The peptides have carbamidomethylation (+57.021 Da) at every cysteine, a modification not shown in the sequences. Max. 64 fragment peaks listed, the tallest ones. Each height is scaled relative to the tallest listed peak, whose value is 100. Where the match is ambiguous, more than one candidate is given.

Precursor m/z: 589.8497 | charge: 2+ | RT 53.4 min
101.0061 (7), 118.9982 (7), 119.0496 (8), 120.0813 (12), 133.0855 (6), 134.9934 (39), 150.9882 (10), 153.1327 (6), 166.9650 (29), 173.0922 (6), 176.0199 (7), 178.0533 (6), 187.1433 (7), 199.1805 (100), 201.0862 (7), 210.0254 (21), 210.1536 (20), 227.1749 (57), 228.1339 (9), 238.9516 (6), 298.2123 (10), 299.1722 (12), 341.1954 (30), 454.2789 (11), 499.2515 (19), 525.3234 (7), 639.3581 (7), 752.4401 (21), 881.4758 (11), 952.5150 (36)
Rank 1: LLAELNAIMGK(+6.02)
Conf.: almost certain, 99%
Not ruled out: nothing close
Molecular formula: C46[13C]6H93N13O15S; Calculated monoisotopic mass: 1177.6836 Da; Precursor mass error: +1.0 ppm; Share of listed intensity explained: 65%; Bond coverage: 9 of 10; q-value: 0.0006; From protein: MORC family CW-type zinc finger protein 3 (Morc3, F7BJB9); Observed mass: 1177.685 Da
Annotated peaks:
y1	153.1327
int AE-28	173.0922
a2	199.1805
int AE	201.0862
y2	210.1536
b2	227.1749
int LN	228.1339
b3	298.2123
int LNA	299.1722
y3	341.1954
y4	454.2789
y5	525.3234
y6	639.3581
y7	752.4401
y8	881.4758
y9	952.5150

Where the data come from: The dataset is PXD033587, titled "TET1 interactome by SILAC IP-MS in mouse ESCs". Sample source (organism): Mus musculus. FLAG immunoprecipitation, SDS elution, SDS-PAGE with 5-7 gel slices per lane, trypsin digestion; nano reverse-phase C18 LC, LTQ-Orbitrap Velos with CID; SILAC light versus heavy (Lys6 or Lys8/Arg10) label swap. The sample: material: embryonic stem cells; silac mix: Tet1 FLAG IP (light) vs empty vector IP (heavy). Enzyme: trypsin. Recorded with HCD fragmentation (instrument: LTQ Orbitrap Velos).